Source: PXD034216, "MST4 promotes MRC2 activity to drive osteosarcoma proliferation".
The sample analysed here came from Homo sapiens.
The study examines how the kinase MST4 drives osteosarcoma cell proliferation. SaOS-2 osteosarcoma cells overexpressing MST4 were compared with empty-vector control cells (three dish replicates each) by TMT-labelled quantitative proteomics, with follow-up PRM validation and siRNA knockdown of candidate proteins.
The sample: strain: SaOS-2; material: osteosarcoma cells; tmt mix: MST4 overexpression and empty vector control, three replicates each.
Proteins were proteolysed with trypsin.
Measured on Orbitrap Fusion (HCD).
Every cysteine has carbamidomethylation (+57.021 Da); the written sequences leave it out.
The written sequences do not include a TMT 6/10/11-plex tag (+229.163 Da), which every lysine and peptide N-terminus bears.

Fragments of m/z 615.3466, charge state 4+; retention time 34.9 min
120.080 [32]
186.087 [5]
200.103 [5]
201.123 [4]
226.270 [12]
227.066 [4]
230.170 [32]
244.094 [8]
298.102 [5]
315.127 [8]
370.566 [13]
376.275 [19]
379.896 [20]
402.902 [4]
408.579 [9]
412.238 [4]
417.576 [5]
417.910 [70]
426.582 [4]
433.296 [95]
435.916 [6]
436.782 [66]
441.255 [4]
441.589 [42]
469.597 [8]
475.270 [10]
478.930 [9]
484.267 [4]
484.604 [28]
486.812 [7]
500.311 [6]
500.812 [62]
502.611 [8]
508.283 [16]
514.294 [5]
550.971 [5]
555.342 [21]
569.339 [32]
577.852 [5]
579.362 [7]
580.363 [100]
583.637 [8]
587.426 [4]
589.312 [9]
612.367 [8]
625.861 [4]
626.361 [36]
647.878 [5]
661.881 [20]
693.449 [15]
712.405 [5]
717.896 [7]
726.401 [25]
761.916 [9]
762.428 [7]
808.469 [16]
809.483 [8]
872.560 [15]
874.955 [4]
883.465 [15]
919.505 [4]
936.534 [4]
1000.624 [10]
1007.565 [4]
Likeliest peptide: KAVDQHNAEAQDIFGK
Assignment confidence: 99%
Share of listed intensity explained: 80%
Bond coverage: 13 of 15
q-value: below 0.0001
Protein: Kinesin-like protein KIF11 (KIF11, P52732)
Peak assignments:
immonium F: 120.08
int. NA: 186.09
int. AQ: 200.10
whole tag: 230.17
int. DQ: 244.09
int. NAE: 315.13
y1: 376.28
b6+++: 379.90
b7+++: 417.91
y2: 433.30
b4++: 436.78
b8+++: 441.59
b9+++: 484.60
b5++: 500.81
b10+++: 508.28
b11+++: 550.97
b6++: 569.34
y3: 580.36
b1: 587.43
b12+++: 589.31
b7++: 626.36
b8++: 661.88
y4: 693.45
b9-NH3++: 717.90
b9++: 726.40
b10++: 761.92
y5: 808.47
b4: 872.56
b12-NH3++: 874.96
b12++: 883.47
y6-NH3: 919.51
y6: 936.53
b5: 1000.62
y7: 1007.57